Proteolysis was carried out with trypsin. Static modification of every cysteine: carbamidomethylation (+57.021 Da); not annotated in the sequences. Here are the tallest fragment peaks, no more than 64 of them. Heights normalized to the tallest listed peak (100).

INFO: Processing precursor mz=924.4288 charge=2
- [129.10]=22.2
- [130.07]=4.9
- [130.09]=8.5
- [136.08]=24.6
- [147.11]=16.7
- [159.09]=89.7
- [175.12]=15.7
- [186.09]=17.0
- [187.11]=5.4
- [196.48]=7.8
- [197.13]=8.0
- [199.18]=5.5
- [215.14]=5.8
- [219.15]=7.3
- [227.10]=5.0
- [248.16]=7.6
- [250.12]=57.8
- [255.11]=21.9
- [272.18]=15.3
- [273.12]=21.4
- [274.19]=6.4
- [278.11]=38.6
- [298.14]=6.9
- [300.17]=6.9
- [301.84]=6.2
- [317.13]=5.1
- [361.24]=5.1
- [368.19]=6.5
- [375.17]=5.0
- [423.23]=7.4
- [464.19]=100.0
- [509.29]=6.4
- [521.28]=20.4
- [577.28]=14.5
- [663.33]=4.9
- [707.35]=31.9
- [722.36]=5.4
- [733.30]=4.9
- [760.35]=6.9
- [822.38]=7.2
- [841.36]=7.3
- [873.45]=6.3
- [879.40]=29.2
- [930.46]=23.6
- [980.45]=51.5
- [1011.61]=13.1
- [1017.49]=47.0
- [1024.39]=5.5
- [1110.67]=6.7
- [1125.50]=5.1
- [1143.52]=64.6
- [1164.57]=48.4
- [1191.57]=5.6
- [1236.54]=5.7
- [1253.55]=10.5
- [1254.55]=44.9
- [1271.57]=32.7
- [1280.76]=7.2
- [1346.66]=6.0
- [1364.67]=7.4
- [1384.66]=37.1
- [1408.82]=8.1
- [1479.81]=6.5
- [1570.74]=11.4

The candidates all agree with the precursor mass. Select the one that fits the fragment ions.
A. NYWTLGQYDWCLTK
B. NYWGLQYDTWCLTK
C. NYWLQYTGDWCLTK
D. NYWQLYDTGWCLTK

C

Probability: 0.99
Ion assignments: 464.19 is b(3); 159.09 is imm(W); 1143.52 is y(9); 250.12 is a(2); 980.45 is y(8); 1254.55 is y(10)-NH3; 278.11 is b(2); 1384.66 is y(11); 1271.57 is y(10); 707.35 is y(5); 879.40 is y(7); 136.08 is imm(Y); 129.10 is y(1)-H2O; 521.28 is y(4); 147.11 is y(1); 272.18 is internal WL-CO; 577.28 is b(4); 1570.74 is y(12); 1253.55 is y(10)-H2O; 130.09 is y(1)-NH3; 197.13 is internal LT-H2O; 248.16 is y(2); 822.38 is y(6); 300.17 is internal WL; 215.14 is internal LT; 1125.50 is y(9)-H2O; 361.24 is y(3); 375.17 is internal CLT